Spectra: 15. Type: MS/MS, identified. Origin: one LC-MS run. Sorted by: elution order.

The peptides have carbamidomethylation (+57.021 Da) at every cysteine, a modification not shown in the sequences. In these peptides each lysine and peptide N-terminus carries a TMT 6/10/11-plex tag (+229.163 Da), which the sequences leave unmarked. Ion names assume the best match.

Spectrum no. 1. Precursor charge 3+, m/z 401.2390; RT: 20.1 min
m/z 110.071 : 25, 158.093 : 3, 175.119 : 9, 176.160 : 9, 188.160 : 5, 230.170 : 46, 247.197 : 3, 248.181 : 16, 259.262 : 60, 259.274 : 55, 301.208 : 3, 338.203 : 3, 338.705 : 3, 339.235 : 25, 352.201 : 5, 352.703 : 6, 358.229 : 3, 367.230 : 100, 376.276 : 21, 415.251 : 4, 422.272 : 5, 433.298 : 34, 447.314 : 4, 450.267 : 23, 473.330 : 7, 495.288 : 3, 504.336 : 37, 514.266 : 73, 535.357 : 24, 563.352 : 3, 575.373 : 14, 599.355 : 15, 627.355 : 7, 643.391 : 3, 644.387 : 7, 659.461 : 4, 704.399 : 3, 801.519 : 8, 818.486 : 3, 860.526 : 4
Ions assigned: 110.071 is Imm-H; 230.170 is tag ion; 339.235 is a1+; 367.230 is b1+; 376.276 is y1+; 433.298 is y2+; 450.267 is b2-CH4SO+; 504.336 is y3+; 514.266 is b2+; 563.352 is b3-CH4SO+; 575.373 is y4+; 599.355 is a3+; 627.355 is b3+
Peptide candidates:
* HM[Oxidation]LAAGK	probable, 90%
Cleavages seen: 6 of 6

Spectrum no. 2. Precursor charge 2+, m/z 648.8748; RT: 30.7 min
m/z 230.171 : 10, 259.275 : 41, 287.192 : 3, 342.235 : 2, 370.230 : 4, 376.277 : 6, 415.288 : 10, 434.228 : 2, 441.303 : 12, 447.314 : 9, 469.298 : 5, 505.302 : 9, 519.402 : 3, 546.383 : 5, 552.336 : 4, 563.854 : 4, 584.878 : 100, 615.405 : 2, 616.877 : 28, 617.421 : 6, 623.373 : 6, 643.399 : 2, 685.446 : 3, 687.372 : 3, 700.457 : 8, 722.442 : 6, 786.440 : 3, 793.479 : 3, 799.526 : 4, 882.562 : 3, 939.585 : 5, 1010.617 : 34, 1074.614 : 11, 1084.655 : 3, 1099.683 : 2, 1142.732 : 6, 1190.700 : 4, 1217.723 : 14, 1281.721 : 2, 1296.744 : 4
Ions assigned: 230.171 is tag ion; 287.192 is b1+; 370.230 is b2-CH4SO+; 376.277 is y1+; 434.228 is b2+; 447.314 is y2+; 469.298 is b3-CH4SO+; 505.302 is a3+; 546.383 is y3+; 616.877 is p-CH4SO++; 617.421 is y4+; 687.372 is b5-CH4SO+; 700.457 is y5-CH4SO+; 786.440 is b6-CH4SO+; 799.526 is y6-CH4SO+; 1296.744 is p+
Peptide candidates:
* GM[Oxidation]VM[Oxidation]AVAK	probable, 90%
Cleavages seen: 6 of 7

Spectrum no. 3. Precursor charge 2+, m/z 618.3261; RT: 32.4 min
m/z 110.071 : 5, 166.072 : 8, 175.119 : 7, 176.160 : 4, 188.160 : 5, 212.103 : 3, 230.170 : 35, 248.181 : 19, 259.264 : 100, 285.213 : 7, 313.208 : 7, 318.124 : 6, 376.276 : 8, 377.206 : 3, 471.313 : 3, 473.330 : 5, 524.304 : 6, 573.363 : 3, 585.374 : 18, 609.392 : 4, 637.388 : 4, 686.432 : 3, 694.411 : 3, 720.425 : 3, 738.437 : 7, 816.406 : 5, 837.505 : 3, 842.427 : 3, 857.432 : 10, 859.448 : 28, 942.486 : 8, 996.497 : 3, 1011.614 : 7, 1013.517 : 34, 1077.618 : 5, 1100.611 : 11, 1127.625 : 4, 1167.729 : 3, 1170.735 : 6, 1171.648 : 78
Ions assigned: 175.119 is y1+; 230.170 is tag ion; 318.124 is y2-NH3+; 377.206 is b1+; 524.304 is b3-CH4SO+; 637.388 is b4-CH4SO+; 738.437 is b5-CH4SO+; 837.505 is b6-CH4SO+; 842.427 is y7-NH3+; 859.448 is y7+
Peptide candidates:
* M[Oxidation]PNITVCR	probable, 90%
Cleavages seen: 2 of 7

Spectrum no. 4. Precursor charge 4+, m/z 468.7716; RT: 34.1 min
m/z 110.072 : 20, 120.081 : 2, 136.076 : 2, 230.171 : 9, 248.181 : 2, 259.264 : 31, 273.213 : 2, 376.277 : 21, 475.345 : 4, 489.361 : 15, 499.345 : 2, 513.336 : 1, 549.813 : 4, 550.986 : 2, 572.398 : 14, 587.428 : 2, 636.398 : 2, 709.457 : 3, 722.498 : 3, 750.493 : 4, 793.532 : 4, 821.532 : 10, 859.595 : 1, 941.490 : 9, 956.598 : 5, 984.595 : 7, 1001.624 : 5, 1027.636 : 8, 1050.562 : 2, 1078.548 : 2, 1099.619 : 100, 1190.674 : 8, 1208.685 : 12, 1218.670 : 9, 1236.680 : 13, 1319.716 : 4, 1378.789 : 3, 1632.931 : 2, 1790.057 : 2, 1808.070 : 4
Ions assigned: 110.072 is Imm-H; 136.076 is Imm-Y; 230.171 is tag ion; 376.277 is y1+; 489.361 is y2+; 572.398 is y3-CH4SO+; 587.428 is b1+; 636.398 is y3+; 709.457 is y4-CH4SO+; 722.498 is a2+; 750.493 is b2+; 793.532 is a3+; 821.532 is b3+; 956.598 is a4+; 984.595 is b4+; 1099.619 is b5+; 1208.685 is a6+; 1218.670 is b6-H2O+; 1236.680 is b6+; 1319.716 is b7-CH4SO+
Peptide candidates:
* KYAYDHM[Oxidation]IK	confident, 99%
Cleavages seen: 8 of 8

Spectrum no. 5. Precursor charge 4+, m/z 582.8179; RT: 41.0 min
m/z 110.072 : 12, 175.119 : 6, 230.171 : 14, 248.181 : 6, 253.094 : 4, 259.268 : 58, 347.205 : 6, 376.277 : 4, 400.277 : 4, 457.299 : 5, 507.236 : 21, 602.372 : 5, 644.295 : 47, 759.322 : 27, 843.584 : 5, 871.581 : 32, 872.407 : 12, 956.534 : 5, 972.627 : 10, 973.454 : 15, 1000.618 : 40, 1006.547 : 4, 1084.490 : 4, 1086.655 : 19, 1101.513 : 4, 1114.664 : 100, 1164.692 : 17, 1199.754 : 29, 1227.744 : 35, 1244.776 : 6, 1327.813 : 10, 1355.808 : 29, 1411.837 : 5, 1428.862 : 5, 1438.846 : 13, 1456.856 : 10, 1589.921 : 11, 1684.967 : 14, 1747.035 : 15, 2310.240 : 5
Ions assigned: 110.072 is Imm-H; 175.119 is y1+; 230.171 is tag ion; 253.094 is DH internal; 347.205 is y3+; 400.277 is b2+; 457.299 is b3+; 507.236 is y4+; 644.295 is y5+; 759.322 is y6+; 843.584 is a5+; 871.581 is b5+; 872.407 is y7+; 972.627 is a6+; 973.454 is y8+; 1000.618 is b6+; 1084.490 is y9-NH3+; 1101.513 is y9+; 1114.664 is b7+; 1199.754 is a8+; 1227.744 is b8+; 1327.813 is a9+; 1355.808 is b9+; 1428.862 is a10+; 1438.846 is b10-H2O+; 1456.856 is b10+; 1684.967 is b12+
Peptide candidates:
* GLGGKENLQTIDHCATR	confident, 99%
Cleavages seen: 13 of 16

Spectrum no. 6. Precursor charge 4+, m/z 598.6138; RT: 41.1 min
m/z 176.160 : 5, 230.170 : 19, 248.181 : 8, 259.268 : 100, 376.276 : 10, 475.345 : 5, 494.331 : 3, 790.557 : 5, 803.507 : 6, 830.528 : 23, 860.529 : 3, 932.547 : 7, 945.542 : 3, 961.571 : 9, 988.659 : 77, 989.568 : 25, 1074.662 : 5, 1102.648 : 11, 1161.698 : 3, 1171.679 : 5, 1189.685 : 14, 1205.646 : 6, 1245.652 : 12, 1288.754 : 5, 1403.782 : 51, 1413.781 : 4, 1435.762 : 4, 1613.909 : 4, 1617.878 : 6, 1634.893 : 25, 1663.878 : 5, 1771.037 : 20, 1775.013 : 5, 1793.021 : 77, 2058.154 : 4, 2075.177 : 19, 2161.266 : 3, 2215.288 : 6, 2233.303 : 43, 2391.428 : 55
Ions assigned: 230.170 is tag ion; 376.276 is y1+; 790.557 is y3+; 803.507 is b3+; 860.529 is b4+; 961.571 is a5+; 988.659 is y5+; 989.568 is b5+; 1074.662 is a6+; 1102.648 is b6+; 1161.698 is a7+; 1171.679 is b7-H2O+; 1189.685 is b7+; 1288.754 is b8+; 1403.782 is b9+; 2391.428 is p+
Peptide candidates:
* SKEGEISVDPTGKK	confident, 99%
Cleavages seen: 9 of 13

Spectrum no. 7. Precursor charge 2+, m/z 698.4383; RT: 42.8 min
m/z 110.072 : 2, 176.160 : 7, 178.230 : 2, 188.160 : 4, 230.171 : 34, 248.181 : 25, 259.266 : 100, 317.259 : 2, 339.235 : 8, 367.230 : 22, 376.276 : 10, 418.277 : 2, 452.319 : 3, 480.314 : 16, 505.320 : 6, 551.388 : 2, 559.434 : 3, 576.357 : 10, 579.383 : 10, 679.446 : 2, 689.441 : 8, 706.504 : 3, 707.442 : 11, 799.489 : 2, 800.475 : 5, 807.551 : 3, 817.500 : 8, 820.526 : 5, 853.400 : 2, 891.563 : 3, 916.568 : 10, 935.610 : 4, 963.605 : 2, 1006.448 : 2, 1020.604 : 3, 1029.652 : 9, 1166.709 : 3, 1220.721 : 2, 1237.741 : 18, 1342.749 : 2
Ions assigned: 110.072 is Imm-H; 230.171 is tag ion; 339.235 is a1+; 367.230 is b1+; 376.276 is y1+; 452.319 is a2+; 480.314 is b2+; 505.320 is y2+; 551.388 is a3+; 576.357 is y3+; 579.383 is b3+; 679.446 is a4+; 689.441 is y4+; 707.442 is b4+; 799.489 is y5-H2O+; 800.475 is y5-NH3+; 817.500 is y5+; 820.526 is b5+; 891.563 is b6+; 916.568 is y6+; 1020.604 is b7+; 1029.652 is y7+
Peptide candidates:
* HLVQLAEK	confident, 99%
Cleavages seen: 7 of 7

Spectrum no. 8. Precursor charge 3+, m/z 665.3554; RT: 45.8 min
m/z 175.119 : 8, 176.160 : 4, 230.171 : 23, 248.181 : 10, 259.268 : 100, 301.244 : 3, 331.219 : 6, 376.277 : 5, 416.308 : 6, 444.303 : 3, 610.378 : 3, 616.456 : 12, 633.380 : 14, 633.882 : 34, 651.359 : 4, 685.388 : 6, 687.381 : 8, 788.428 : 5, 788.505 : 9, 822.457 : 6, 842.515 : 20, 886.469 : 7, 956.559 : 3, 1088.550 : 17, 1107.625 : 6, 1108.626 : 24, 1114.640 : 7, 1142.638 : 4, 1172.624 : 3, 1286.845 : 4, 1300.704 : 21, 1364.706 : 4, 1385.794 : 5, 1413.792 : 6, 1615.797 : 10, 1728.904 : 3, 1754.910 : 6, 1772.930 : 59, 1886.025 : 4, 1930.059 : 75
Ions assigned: 175.119 is y1+; 230.171 is tag ion; 616.456 is a2+; 687.381 is y6+; 788.428 is y7+; 842.515 is b4-CH4SO+; 956.559 is b6-CH4SO+; 1088.550 is y10+; 1142.638 is b7-CH4SO+; 1300.704 is b9-CH4SO+; 1364.706 is b9+; 1413.792 is b10-CH4SO+
Peptide candidates:
* GKM[Oxidation]DGGWTGIVNER	probable, 90%
Cleavages seen: 5 of 13

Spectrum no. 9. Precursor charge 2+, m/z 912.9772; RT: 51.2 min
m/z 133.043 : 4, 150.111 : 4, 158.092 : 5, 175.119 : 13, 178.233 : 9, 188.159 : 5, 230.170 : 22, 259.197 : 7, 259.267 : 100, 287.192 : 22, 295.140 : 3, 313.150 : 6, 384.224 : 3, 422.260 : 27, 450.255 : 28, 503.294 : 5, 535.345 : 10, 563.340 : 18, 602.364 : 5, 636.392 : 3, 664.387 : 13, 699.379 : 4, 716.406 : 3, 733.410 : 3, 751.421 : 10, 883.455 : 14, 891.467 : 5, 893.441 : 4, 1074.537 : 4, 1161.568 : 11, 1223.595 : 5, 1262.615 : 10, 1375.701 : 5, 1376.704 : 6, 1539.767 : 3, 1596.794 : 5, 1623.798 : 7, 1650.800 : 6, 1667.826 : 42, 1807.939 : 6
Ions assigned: 133.043 is Imm-C(cam); 158.092 is y1-NH3+; 175.119 is y1+; 230.170 is tag ion; 259.197 is a1+; 287.192 is b1+; 295.140 is PTN-H2O internal; 313.150 is PTN internal; 422.260 is a2+; 450.255 is b2+; 503.294 is y5+; 535.345 is a3+; 563.340 is b3+; 602.364 is y6+; 636.392 is a4+; 664.387 is b4+; 699.379 is y7-NH3+; 716.406 is y7+; 733.410 is b5-H2O+; 751.421 is b5+; 893.441 is b6-H2O+; 1074.537 is y10+; 1161.568 is y11+; 1223.595 is b9+; 1262.615 is y12+; 1375.701 is y13+; 1376.704 is y13+ isotope
Peptide candidates:
* GYLTSCPTNVGTGLR	confident, 99%
Cleavages seen: 9 of 14

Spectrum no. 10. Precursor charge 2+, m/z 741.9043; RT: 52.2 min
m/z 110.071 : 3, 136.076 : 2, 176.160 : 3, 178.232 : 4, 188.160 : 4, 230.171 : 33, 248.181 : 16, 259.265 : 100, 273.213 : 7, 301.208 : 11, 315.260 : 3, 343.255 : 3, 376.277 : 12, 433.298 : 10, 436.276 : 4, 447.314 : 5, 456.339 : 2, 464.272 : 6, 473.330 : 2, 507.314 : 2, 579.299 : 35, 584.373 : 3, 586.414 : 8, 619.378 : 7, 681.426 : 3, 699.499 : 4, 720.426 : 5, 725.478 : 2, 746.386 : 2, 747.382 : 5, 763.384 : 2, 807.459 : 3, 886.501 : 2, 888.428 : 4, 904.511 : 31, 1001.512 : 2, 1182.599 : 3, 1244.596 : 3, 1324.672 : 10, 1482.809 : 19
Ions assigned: 136.076 is Imm-Y; 230.171 is tag ion; 273.213 is a1+; 301.208 is b1+; 376.277 is y1+; 433.298 is y2+; 436.276 is a2+; 464.272 is b2+; 579.299 is b3+; 619.378 is y3+; 720.426 is y4+; 763.384 is b5+; 807.459 is y5+; 886.501 is y6-H2O+; 904.511 is y6+; 1182.599 is y8+; 1482.809 is p+
Peptide candidates:
* AYDPSTWGK	confident, 99%
Cleavages seen: 8 of 8

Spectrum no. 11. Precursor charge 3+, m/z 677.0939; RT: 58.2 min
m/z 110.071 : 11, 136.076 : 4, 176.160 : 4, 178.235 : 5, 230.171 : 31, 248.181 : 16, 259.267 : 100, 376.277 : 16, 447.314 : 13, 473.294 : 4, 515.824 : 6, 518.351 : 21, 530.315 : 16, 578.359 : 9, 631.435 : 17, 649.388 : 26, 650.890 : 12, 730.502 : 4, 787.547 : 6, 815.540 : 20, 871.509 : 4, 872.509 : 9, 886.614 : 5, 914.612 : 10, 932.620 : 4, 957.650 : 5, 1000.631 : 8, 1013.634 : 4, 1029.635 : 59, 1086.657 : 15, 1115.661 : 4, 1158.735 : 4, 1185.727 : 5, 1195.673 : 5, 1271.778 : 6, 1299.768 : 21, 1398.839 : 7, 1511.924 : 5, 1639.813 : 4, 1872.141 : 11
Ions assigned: 230.171 is tag ion; 376.277 is y1+; 447.314 is y2+; 518.351 is y3+; 631.435 is y4+; 730.502 is y5+; 787.547 is a3+; 815.540 is b3+; 886.614 is a4+; 914.612 is b4+; 1000.631 is y8+; 1029.635 is b5+; 1086.657 is b6+; 1115.661 is y9+; 1185.727 is b7+; 1271.778 is a8+; 1299.768 is b8+; 1398.839 is b9+; 1511.924 is b10+
Peptide candidates:
* VKEVDGVNVLAAK	confident, 99%
Cleavages seen: 10 of 12

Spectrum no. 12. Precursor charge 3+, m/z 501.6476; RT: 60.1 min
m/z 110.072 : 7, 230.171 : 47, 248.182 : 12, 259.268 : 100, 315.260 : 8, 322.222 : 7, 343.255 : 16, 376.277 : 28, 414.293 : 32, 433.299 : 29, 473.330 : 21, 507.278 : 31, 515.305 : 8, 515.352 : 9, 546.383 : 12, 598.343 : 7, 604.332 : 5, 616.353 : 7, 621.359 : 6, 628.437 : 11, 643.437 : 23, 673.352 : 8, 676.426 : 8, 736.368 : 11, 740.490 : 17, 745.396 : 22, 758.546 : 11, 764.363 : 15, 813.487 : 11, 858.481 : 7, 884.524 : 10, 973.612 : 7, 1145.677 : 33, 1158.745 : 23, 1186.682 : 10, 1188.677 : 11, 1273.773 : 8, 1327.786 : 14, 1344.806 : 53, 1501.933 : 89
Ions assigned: 230.171 is tag ion; 376.277 is y1+; 515.305 is b3+; 515.352 is y2-NH3+; 598.343 is b4-H2O+; 616.353 is b4+; 628.437 is y3-NH3+; 745.396 is b5+; 758.546 is y4+; 858.481 is b6+; 1158.745 is y8+
Peptide candidates:
* DGLTEILRK	confident, 99%
Cleavages seen: 6 of 8

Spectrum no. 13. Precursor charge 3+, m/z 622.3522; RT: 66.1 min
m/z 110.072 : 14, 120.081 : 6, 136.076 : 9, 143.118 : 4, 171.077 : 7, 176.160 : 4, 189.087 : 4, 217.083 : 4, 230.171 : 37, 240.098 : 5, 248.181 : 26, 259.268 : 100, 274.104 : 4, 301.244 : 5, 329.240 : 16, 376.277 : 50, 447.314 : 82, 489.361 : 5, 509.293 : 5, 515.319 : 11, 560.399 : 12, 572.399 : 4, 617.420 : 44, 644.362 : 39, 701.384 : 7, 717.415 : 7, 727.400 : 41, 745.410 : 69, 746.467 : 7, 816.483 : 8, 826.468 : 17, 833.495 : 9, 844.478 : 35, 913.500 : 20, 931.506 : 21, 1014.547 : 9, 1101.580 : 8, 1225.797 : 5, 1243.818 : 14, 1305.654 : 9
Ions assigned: 171.077 is ST-H2O internal; 189.087 is ST internal; 217.083 is SE internal; 230.171 is tag ion; 274.104 is SEG internal; 301.244 is a1+; 329.240 is b1+; 376.277 is y1+; 447.314 is y2+; 515.319 is b2+; 560.399 is y3+; 617.420 is y4+; 644.362 is b3+; 717.415 is a4+; 727.400 is b4-H2O+; 745.410 is b4+; 746.467 is y5+; 816.483 is a5+; 826.468 is b5-H2O+; 833.495 is y6+; 844.478 is b5+; 913.500 is b6-H2O+; 931.506 is b6+; 1014.547 is b7-H2O+; 1101.580 is b8-H2O+; 1305.654 is b10+
Peptide candidates:
* VWETVSTSEGIAK	confident, 99%
Cleavages seen: 12 of 12

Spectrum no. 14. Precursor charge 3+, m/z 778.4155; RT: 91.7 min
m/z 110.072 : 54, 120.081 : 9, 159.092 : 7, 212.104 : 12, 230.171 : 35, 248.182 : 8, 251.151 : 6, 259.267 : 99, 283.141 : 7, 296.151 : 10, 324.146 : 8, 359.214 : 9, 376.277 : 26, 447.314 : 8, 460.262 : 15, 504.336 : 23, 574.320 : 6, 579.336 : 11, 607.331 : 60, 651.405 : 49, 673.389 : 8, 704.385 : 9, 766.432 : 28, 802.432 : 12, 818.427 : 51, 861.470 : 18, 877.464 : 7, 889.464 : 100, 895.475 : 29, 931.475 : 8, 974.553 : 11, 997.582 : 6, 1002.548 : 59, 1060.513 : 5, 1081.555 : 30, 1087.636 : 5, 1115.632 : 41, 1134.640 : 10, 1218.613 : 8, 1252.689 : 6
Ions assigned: 110.072 is Imm-H; 120.081 is Imm-F; 159.092 is Imm-W; 212.104 is PN internal; 230.171 is tag ion; 251.151 is LH internal; 283.141 is PNA internal; 296.151 is HW-CO internal; 324.146 is HW internal; 359.214 is b1+; 376.277 is y1+; 447.314 is y2+; 460.262 is b2+; 504.336 is y3+; 579.336 is a3+; 607.331 is b3+; 651.405 is y4+; 704.385 is b4+; 766.432 is y5+; 818.427 is b5+; 861.470 is a6+; 877.464 is y6-H2O+; 889.464 is b6+; 895.475 is y6+; 974.553 is a7+; 1002.548 is b7+; 1081.555 is y7+; 1087.636 is a8+; 1115.632 is b8+; 1218.613 is y8+; 1252.689 is b9+
Peptide candidates:
* ETFPNALLHWEDFGAK	confident, 99%
Cleavages seen: 15 of 15

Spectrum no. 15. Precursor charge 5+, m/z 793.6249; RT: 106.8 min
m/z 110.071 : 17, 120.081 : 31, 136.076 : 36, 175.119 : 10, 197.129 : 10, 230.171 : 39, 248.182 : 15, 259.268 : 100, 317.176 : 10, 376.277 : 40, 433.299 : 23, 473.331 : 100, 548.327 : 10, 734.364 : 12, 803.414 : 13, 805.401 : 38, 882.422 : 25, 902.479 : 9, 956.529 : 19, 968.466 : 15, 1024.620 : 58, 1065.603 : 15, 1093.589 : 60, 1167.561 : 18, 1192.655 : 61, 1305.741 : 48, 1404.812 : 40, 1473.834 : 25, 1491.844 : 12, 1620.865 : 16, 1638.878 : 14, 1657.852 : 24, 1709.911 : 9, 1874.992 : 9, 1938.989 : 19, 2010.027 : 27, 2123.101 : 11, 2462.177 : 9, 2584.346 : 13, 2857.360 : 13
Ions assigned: 110.071 is Imm-H; 120.081 is Imm-F; 136.076 is Imm-Y; 197.129 is VP internal; 230.171 is tag ion; 376.277 is y1+; 473.331 is y2+; 956.529 is b7+; 1093.589 is b8+; 1192.655 is b9+; 1305.741 is b10+; 1404.812 is b11+; 1473.834 is b12-H2O+; 1491.844 is b12+; 1620.865 is b13-H2O+; 1638.878 is b13+; 1709.911 is b14+; 1874.992 is b17-CH4SO+; 1938.989 is b17+; 2010.027 is b18+; 2123.101 is b19+
Peptide candidates:
* LVEQGAEHVIVSM[Oxidation]AGDGALLFTNEAVYFANVPK	probable, 90%
Cleavages seen: 13 of 32

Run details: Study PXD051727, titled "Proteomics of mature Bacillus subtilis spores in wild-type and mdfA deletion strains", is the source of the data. The material is from Bacillus subtilis PY79. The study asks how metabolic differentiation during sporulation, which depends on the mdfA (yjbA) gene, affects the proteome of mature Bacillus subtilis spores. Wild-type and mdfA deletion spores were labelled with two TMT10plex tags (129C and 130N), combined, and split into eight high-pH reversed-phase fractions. Sample details: strain: PY79; material: mature spores; extract: high pH reversed-phase peptide fraction; fraction: 5. The protease here was trypsin. Data were collected on Orbitrap Fusion.